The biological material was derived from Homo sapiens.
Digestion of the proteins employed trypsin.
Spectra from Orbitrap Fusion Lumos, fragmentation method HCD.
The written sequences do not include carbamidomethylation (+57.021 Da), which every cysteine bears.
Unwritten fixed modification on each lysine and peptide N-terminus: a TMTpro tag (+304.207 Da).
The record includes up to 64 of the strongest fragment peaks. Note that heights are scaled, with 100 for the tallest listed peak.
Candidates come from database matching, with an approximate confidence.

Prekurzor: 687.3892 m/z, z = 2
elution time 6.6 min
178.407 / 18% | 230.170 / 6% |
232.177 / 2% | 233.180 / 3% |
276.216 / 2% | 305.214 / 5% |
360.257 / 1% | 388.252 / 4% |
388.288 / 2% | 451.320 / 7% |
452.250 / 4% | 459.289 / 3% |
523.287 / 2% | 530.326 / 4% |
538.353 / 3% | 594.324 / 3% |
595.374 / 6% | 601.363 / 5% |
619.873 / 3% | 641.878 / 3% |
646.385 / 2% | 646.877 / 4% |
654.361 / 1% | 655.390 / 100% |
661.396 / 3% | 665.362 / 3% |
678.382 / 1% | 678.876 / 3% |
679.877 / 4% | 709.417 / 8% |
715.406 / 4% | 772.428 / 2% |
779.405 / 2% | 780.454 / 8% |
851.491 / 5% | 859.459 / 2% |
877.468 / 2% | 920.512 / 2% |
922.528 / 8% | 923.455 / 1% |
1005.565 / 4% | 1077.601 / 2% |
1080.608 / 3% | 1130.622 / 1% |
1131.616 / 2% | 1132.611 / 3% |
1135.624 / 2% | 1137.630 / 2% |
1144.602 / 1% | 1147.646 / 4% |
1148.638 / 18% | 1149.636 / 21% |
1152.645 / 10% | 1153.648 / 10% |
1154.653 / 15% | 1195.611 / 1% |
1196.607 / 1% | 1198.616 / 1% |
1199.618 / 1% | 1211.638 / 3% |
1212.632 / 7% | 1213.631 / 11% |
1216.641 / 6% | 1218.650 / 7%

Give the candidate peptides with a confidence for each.
M[Oxidation]AAANGSK
Certainty: almost certain, 99%
Other contenders: none

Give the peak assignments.
451.32 is y(1); 538.35 is y(2); 595.37 is y(3); 709.42 is y(4); 780.45 is y(5); 851.49 is y(6); 922.53 is y(7); 452.25 is b(1); 523.29 is b(2); 594.32 is b(3); 665.36 is b(4); 779.41 is b(5); 923.46 is b(7); 459.29 is b(2)-CH4SO; 530.33 is b(3)-CH4SO; 601.36 is b(4)-CH4SO; 715.41 is b(5)-CH4SO; 772.43 is b(6)-CH4SO; 859.46 is b(7)-CH4SO; 655.39 is precursor-CH4SO 2+; 678.38 is precursor-H2O 2+; 678.88 is precursor-NH3 2+; 305.21 is tag ion

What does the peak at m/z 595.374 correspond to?
mz=595.374; ion=y(3); description=the last 3 residues (GSK), charge 1+